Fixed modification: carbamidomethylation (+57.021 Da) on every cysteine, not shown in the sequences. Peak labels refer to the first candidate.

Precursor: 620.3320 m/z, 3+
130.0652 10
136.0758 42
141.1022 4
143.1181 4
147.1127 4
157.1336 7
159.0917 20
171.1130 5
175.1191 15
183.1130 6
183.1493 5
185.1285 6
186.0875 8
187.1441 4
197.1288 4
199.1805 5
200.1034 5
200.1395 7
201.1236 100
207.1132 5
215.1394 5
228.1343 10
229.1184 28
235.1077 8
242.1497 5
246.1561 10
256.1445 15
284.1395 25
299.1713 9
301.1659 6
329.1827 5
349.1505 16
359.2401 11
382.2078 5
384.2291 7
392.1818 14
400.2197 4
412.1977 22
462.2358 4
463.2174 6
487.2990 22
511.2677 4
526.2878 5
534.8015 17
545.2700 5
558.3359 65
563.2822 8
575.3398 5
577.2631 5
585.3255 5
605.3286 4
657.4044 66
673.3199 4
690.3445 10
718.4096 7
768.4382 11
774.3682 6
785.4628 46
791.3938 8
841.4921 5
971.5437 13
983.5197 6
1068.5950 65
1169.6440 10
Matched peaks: y1 (175.1191), y2 (246.1561), y3 (359.2401), y4 (487.2990), y5 (558.3359), y6 (657.4044), y7 (785.4628), y8 (971.5437), y9 (1068.5950), y9++ (534.8015), y10 (1169.6440), y10++ (585.3255), b2 (229.1184), b3 (392.1818), b4 (463.2174), b5 (577.2631), b6 (690.3445), b7 (791.3938), y7-NH3 (768.4382), y9-NH3++ (526.2878), b6-NH3 (673.3199), b7-NH3 (774.3682), a2 (201.1236), int VA-CO (143.1181), int IA-CO (157.1336), int VA (171.1130), int IA (185.1285), int AN (186.0875), int LT-CO (187.1441), int LT-H2O (197.1288), int AQ (200.1034), int NL-CO (200.1395), int YA-CO (207.1132), int LT (215.1394), int NL (228.1343), int YA (235.1077), int QI (242.1497), int PW-CO (256.1445), int PW (284.1395), int ANL (299.1713), int NLT (329.1827), int YAN (349.1505), int ANLT (400.2197), int PWQ (412.1977), int IYAN (462.2358), int PWQV (511.2677), imm Y (136.0758), imm W (159.0917)
Candidate sequences: {"DIYANLTPWQVAQIAR": "99%"}
PTMs: none
Molecular formula: C85H131N23O24
Taxon: Cupriavidus necator
Order not fixed by the main ion series: D1-I2

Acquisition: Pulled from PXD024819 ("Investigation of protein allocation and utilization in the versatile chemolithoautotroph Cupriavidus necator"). Sample organism: Cupriavidus necator H16. Sample details: strain: H16 (DSM 428); genome: GCA_000009285.2; material: whole cells; setting: chemostat steady state; medium: minimal medium, ammonium limitation (fructose carbon source); dilution rate: 0.20 per hour. The protein sample was treated with trypsin for digestion. Instrument: Q Exactive HF; fragmentation: HCD.